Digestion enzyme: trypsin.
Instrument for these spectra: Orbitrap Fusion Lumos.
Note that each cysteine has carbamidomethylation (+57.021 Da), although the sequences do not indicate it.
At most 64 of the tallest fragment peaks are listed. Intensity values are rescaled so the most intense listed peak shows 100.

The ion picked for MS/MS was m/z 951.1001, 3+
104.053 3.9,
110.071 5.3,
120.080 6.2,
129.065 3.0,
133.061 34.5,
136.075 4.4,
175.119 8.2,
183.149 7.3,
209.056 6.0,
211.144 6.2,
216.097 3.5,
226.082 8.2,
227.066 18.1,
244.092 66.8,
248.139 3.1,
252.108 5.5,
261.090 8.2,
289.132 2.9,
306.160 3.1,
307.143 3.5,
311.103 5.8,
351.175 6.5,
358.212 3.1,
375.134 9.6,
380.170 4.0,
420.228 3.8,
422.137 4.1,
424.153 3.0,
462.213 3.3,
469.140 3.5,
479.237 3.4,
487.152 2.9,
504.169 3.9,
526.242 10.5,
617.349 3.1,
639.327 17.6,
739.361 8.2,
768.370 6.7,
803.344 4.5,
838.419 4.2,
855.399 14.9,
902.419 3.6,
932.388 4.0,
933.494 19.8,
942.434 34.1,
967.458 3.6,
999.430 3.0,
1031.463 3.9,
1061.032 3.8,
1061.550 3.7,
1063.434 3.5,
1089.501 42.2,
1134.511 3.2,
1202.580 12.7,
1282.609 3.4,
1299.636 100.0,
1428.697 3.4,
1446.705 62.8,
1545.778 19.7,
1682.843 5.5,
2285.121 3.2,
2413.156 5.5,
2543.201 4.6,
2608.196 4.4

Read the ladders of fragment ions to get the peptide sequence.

Converting the precursor at m/z 951.1001 (3+) to neutral mass gives 2850.278 Da.

y series | from C-terminus | start H2O + H+ (19.018):
y1 175.119: +156.101 = R
y2 306.160: +131.041 = M
y4 526.242: +220.082 = a gap that could be G + Y
y5 639.327: +113.085 = L/I
y6 768.370: +129.043 = E
y7 855.399: +87.029 = S
y8 942.434: +87.035 = S
y9 1089.501: +147.067 = F
y10 1202.580: +113.079 = L/I
y11 1299.636: +97.056 = P
y12 1446.705: +147.069 = F
y13 1545.778: +99.073 = V
y14 1682.843: +137.065 = H
y 2608.196: +925.353 = an open gap
MH+ - last y ion: 243.09 = a gap that could be D + Q, or E + N, or G + W

b ladder as read from the N-terminus, with a proton (1.007) as the base:
b2 244.092: +243.085 = a gap that could be D + Q, or E + N, or G + W
b3 375.134: +131.042 = M
b4 504.169: +129.035 = E

Joining the ladders at b 504.169 and y 1682.843: 665.28 = an open gap

Sequence with mass gaps: [243.085]ME[665.28]HVFPLFSSEL[220.082]MR. I and L are not distinguished.

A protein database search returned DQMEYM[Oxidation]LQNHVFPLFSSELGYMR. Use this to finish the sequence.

Gap 243.085 -> DQ (243.086)
Gap 665.28 -> YM[Oxidation]LQN (665.284)
Gap 220.082 -> GY (220.085)
Peptide mass: 2850.282 Da (calculated).

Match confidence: 0.99
Fragment matches:
| m/z | ion |
|---|---|
| 1299.64 | y11 |
| 244.09 | b2 |
| 1446.71 | y12 |
| 1089.50 | y9 |
| 942.43 | y8 |
| 1545.78 | y13 |
| 227.07 | b2-NH3 |
| 639.33 | y5 |
| 855.40 | y7 |
| 1202.58 | y10 |
| 526.24 | y4 |
| 375.13 | b3 |
| 226.08 | b2-H2O |
| 175.12 | y1 |
| 261.09 | internal ME |
| 183.15 | internal PL-CO |
| 768.37 | y6 |
| 351.18 | internal NHV |
| 211.14 | internal PL |
| 120.08 | Imm-F |
| 311.10 | internal YM[Oxidation] |
| 1682.84 | y14 |
| 252.11 | internal NH |
| 2413.16 | y20-CH4SO |
| 110.07 | Imm-H |
| 2608.20 | y21 |
| 136.08 | Imm-Y |
| 380.17 | internal QNH |
| 504.17 | b4 |
| 104.05 | Imm-M |
| 216.10 | a2 |
| 1282.61 | y11-NH3 |
| 1428.70 | y12-H2O |
| 479.24 | internal QNHV |
| 358.21 | internal FPL |
| 306.16 | y2 |
| 424.15 | internal MEY |
| 289.13 | y2-NH3 |
| 487.15 | b4-NH3 |